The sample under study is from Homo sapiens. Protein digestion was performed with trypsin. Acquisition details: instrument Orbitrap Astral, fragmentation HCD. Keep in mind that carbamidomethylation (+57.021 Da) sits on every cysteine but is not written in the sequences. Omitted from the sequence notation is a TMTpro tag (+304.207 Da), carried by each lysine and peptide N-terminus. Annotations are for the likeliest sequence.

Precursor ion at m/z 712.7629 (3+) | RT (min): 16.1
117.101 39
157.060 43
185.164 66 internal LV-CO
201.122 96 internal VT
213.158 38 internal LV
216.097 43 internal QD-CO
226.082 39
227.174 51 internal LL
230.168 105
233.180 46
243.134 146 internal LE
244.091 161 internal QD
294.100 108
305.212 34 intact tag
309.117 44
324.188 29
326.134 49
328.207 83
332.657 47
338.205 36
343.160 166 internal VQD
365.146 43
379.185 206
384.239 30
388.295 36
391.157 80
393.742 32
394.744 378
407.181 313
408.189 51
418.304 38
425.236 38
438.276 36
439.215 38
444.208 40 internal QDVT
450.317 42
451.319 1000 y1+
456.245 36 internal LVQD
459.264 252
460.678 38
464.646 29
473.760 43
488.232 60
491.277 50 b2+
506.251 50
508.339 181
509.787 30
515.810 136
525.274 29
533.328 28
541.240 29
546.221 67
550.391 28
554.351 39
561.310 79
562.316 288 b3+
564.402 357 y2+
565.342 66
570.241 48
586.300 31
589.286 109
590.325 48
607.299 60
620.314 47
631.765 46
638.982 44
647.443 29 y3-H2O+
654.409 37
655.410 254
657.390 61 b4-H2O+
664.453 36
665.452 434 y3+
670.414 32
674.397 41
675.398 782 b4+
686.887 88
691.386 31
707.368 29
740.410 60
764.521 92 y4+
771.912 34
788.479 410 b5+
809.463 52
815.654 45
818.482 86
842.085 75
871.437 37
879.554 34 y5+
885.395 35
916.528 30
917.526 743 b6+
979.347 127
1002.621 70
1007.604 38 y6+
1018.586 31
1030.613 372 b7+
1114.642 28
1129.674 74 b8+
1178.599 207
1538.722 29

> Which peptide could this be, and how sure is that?
  GEALLELVQDVTLK (prob. 99%)